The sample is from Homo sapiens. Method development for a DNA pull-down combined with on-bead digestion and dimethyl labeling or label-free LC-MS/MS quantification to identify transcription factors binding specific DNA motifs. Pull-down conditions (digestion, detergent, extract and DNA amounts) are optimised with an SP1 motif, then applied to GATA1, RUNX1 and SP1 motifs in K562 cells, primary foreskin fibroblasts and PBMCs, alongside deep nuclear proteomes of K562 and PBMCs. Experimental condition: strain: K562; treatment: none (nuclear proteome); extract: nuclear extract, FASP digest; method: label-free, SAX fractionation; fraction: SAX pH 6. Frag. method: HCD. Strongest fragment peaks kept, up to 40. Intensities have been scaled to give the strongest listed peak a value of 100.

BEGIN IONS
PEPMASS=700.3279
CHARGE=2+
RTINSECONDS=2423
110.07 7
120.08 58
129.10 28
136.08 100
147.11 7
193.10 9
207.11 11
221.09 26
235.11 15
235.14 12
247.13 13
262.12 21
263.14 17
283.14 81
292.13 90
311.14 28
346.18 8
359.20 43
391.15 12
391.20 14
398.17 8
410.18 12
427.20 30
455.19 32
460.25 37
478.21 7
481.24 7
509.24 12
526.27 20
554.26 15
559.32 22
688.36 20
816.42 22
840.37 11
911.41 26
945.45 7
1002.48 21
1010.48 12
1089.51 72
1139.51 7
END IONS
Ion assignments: 359.20 y3; 460.25 y4; 559.32 y5; 688.36 y6; 816.42 y7; 945.45 y8; 1002.48 y9; 1089.51 y10; 311.14 b2; 398.17 b3; 455.19 b4; 283.14 a2; 427.20 a4; 207.11 int. FS-28; 235.11 int. FS; 292.13 int. FSG; 120.08 imm. F; 136.08 imm. Y
Likeliest peptide: YFSGEQEVTPSR (very strong, 99%)
Calculated mass: 1398.6416 Da | Share of listed intensity explained: 70% | Cleavages seen: 8 of 11 | Protein: Centromere protein F (CENPF, P49454) | Species: Homo sapiens | Observed mass: 1398.641 Da | Order not shown by the fragments: Y1-F2, P10-R12